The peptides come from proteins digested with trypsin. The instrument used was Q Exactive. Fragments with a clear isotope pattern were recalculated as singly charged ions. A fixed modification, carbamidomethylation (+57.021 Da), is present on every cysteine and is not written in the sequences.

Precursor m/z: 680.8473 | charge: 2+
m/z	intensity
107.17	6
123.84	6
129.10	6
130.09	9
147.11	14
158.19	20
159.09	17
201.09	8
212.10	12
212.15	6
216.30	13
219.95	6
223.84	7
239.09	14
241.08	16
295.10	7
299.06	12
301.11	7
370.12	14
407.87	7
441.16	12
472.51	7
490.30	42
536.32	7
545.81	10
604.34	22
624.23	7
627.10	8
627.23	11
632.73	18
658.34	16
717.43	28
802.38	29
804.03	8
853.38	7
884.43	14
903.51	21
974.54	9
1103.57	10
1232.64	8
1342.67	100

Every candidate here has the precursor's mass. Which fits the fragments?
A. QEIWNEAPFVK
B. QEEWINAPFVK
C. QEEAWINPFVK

C, peptide QEEAWINPFVK.

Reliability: almost certain
Ions assigned: y_1+ +K at 147.11; y_4+ +PFV at 490.30; y_5+ +N at 604.34; y_6+ +I at 717.43; y_7+ +W at 903.51; y_8+ +A at 974.54; y_10+ +EE at 1232.64; y_1-H2O+ at 129.10; y_1-NH3+ at 130.09; b_2-NH3+ at 241.08; b_3-NH3+ at 370.12; b_4-NH3+ at 441.16; b_5-NH3+ at 627.23; b_7-H2O+ at 853.38; W immonium at 159.09